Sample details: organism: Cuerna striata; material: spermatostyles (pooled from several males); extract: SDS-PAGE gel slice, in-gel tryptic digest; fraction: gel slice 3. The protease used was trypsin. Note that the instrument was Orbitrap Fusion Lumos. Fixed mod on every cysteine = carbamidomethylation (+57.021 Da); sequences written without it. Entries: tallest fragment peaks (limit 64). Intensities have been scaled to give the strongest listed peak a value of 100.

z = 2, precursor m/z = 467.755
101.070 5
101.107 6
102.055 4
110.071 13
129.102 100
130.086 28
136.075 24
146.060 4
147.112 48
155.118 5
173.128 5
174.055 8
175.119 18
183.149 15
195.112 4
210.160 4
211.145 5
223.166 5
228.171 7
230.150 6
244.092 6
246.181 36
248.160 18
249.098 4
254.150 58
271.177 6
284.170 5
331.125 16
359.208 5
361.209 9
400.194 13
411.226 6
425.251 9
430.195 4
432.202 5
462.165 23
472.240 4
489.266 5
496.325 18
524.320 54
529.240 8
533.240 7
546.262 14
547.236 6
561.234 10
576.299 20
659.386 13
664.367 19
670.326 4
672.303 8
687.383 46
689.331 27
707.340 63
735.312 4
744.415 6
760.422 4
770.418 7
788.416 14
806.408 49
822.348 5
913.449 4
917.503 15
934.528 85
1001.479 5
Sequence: KVMSQDVK (secure)
Chemical formula: C39H71N11O13S
Share of listed intensity explained: 44%
Bond coverage: 7 of 7
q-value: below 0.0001
Matched peaks: 129.102 is y1-H2O, 707.340 is y6, 806.408 is y7, 147.112 is y1, 246.181 is y2, 130.086 is y1-NH3, 689.331 is b6, 462.165 is internal MSQD, 576.299 is y5, 331.125 is internal SQD, 361.209 is y3, 672.303 is b6-NH3, 228.171 is b2, 101.107 is a1, 211.145 is b2-NH3, 359.208 is b3, 489.266 is y4, 101.070 is Imm-Q, 430.195 is internal SQDV, 210.160 is b2-H2O, 472.240 is y4-NH3